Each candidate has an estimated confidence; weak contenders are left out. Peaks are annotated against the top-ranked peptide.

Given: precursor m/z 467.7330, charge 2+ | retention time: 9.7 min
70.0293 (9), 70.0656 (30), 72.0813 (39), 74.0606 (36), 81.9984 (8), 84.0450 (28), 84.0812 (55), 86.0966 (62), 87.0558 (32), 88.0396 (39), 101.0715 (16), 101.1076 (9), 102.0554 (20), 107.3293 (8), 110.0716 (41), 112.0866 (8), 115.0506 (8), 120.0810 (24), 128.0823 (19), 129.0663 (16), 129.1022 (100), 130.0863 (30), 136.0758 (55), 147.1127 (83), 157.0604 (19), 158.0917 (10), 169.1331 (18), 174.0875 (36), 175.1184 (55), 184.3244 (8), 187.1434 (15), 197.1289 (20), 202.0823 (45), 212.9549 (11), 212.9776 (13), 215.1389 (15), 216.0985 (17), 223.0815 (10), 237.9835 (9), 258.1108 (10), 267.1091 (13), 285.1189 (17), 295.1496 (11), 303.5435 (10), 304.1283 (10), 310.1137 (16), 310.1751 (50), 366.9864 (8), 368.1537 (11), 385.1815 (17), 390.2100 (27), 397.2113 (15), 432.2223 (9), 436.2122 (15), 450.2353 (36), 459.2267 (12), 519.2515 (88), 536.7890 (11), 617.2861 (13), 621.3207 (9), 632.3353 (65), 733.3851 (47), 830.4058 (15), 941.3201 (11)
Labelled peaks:
y1 +R: 175.1184
y3 +NT: 390.2100
y4 +E: 519.2515
y5 +I: 632.3353
y6 +T: 733.3851
b2 +NS: 202.0823
y1-NH3: 158.0917
b3-H2O: 285.1189
a1: 87.0558
a2: 174.0875
imm. T: 74.0606
imm. E-H2O: 84.0450
imm. L/I: 86.0966
imm. E: 102.0554
imm. R-NH3: 112.0866
Match: NSTIENTR, probability 99%
Formula: C36H63N13O16
Monoisotopic mass: 933.4516 Da
Precursor error: -0.1 ppm
Matched intensity: 36%
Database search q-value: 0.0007
Measured neutral mass: 933.451 Da

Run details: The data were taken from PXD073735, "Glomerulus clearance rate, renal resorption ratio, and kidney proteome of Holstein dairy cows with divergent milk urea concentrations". Sample source (organism): Bos taurus. Sample details: strain: German Holstein; material: kidney cortex and medulla; medium: total mixed ration, 15% crude protein. Enzyme: trypsin. For these measurements the instrument was Q Exactive HF.